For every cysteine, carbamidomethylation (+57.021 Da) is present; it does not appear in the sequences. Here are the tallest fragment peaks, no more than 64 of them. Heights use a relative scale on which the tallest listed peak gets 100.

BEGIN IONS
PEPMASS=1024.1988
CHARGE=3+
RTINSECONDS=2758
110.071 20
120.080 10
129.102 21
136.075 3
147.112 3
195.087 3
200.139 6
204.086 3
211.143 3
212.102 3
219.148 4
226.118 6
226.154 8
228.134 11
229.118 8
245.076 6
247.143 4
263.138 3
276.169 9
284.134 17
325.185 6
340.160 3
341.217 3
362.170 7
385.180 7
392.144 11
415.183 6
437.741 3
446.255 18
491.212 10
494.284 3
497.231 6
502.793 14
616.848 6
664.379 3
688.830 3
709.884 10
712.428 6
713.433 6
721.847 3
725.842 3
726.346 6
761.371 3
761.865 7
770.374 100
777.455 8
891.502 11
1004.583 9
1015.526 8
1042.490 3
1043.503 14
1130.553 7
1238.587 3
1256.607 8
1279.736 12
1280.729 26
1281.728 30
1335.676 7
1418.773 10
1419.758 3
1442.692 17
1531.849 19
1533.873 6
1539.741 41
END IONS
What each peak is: y15++ at 770.374, y15+ at 1539.741, H immonium at 110.071, b14+ at 1531.849, b8++ at 446.255, y3+ at 284.134, y14+ at 1442.692, b9++ at 502.793, y10+ at 1043.503, QV internal at 228.134, b8+ at 891.502, F immonium at 120.080, b13+ at 1418.773, b13++ at 709.884, b9+ at 1004.583, ID internal at 229.118, PK internal at 226.154, b7+ at 777.455, y4+ at 385.180, y11+ at 1130.553, y15-NH3++ at 761.865, b11++ at 616.848, PQV internal at 325.185, QV-CO internal at 200.139, IDAD internal at 415.183, PPNTS internal at 497.231, PQ internal at 226.118, y14++ at 721.847, b6+ at 664.379, b9-NH3++ at 494.284, y15-H2O++ at 761.371, HG internal at 195.087, b8-NH3++ at 437.741, b2+ at 212.102, QVI internal at 341.217, LP internal at 211.143
Possible peptides:
  NPKPQVINIIDADLPPNTSPFTAELTHGA: good
Chemical formula: C137H216N36O44 | Calculated mass: 3069.5771 Da | Share of listed intensity explained: 66%

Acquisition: The sample was obtained from Homo sapiens. Fragmentation used: HCD.